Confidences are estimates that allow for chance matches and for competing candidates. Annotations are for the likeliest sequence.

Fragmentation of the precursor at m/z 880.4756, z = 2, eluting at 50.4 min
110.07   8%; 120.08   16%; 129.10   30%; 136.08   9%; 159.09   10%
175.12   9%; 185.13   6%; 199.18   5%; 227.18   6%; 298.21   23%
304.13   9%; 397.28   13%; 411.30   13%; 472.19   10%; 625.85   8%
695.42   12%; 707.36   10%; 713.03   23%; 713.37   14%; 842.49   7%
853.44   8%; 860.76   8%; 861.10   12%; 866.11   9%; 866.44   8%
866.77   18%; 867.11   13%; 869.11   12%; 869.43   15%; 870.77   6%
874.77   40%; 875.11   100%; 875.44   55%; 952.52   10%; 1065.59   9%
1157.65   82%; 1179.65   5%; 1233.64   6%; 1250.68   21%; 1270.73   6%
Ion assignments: {"175.12": "y1", "695.42": "y7", "842.49": "y8", "1157.65": "y11", "1270.73": "y12", "304.13": "b3", "120.08": "imm(F)", "159.09": "imm(W)"}
Best candidate: AMTWIPFAFPGVPAVR
Confidence: 90%
Mods: none; Molecular formula: C86H126N20O18S; Monoisotopic mass: 1758.9280 Da; Matched intensity: 22%; Protein match: Multicopper polyphenol oxidase (DVU_0365, Q72F50)

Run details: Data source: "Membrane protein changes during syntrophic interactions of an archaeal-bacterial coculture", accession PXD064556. Species in the dataset: Nitratidesulfovibrio vulgaris str. Hildenborough and Methanococcus maripaludis S2. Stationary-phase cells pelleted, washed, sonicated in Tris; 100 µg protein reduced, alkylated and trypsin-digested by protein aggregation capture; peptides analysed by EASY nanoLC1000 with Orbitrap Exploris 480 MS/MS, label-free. Experimental condition: material: whole cells; medium: CCMA medium, anaerobic, 37 °C; time: stationary phase. Proteolysis: trypsin. How were the spectra acquired? On Orbitrap Exploris 480, using HCD.